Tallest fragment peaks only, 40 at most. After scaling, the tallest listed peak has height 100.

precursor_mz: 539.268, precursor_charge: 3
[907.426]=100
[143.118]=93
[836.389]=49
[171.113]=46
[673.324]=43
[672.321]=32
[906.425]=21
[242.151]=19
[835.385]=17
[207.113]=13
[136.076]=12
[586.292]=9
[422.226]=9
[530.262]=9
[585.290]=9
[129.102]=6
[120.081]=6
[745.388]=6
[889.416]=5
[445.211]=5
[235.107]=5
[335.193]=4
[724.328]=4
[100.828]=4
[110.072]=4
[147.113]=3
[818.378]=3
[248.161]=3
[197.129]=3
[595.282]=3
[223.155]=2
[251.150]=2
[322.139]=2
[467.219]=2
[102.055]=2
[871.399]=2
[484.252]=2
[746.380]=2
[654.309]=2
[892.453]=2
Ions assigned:
| m/z | ion |
|---|---|
| 102.055 | immonium E |
| 110.072 | immonium H |
| 120.081 | immonium F |
| 129.102 | y1-H2O |
| 136.076 | immonium Y |
| 147.113 | y1 |
| 223.155 | a2 |
| 251.150 | b2 |
| 467.219 | b4 |
| 595.282 | b5 |
| 724.328 | b6 |
| 745.388 | y6 |
| 871.399 | b7 |
| 892.453 | y7 |
Candidates:
1. HISEQEFSGKYYK [0.90]
PTMs: none
Calculated monoisotopic mass: 1614.7678 Da
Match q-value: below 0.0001
Protein: Glutamyl-tRNA(Gln) amidotransferase subunit A (gatA, Q6LX43)
Probably co-isolated: GIAYSYSSTK, 2+, precursor 538.77. Ions: b2 171.113, b3 242.151, y2 248.161, y3 335.193, y4 422.226, y5 585.290, y6 672.321, y7 835.385, y8 906.425

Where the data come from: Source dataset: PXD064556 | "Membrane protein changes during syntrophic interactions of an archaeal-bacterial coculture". Organisms in this study: Nitratidesulfovibrio vulgaris str. Hildenborough and Methanococcus maripaludis S2. The sample: treatment: monoculture; material: whole cells; medium: CCMA medium, anaerobic, 37 °C; time: stationary phase. The peptides come from proteins digested with trypsin. Instrument = Orbitrap Exploris 480; fragmentation = HCD.